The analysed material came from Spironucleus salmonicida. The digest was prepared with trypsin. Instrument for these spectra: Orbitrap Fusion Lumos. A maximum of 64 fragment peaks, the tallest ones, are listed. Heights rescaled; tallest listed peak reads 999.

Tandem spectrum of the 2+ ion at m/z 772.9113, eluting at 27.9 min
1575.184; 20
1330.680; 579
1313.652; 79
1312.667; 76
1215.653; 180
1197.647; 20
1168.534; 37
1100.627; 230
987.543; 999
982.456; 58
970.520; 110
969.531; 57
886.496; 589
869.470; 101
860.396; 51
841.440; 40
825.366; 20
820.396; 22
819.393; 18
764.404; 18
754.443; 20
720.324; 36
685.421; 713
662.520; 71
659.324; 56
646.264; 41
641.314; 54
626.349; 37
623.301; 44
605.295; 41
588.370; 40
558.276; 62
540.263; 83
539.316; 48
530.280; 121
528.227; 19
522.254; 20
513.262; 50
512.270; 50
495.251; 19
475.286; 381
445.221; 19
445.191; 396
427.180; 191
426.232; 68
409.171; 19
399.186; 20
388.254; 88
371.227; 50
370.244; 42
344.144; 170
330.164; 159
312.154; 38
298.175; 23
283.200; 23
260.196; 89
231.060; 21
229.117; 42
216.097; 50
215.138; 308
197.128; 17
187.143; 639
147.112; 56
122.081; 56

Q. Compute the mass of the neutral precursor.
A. Result 1543.808 Da; calc: (m/z − 1.00728) × 2.

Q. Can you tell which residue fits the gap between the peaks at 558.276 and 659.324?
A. Difference 101.048, in line with threonine (T) (residue mass 101.048).

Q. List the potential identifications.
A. TLDDLTNSPISQLK
Conf.: 99%

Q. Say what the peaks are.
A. y1 147.11, a2 187.14, b2-18 197.13, b2 215.14, internal TN 216.10, internal LD 229.12, internal DD 231.06, y2 260.20, internal SPI 298.18, b3-18 312.15, b3 330.16, internal LDD 344.14, y3-18 370.24, y3-17 371.23, y3 388.25, internal PISQ 426.23, b4-18 427.18, b4 445.19, y4 475.29, a5 530.28, internal PISQL 539.32, b5-18 540.26, b5 558.28, y5 588.37, b6-18 641.31, b6 659.32, y6 685.42, y7-18 754.44, b8 860.40, y8-17 869.47, y8 886.50, y9-18 969.53, y9-17 970.52, y9 987.54, y10 1100.63, y11-18 1197.65, y11 1215.65, y12-18 1312.67, y12-17 1313.65, y12 1330.68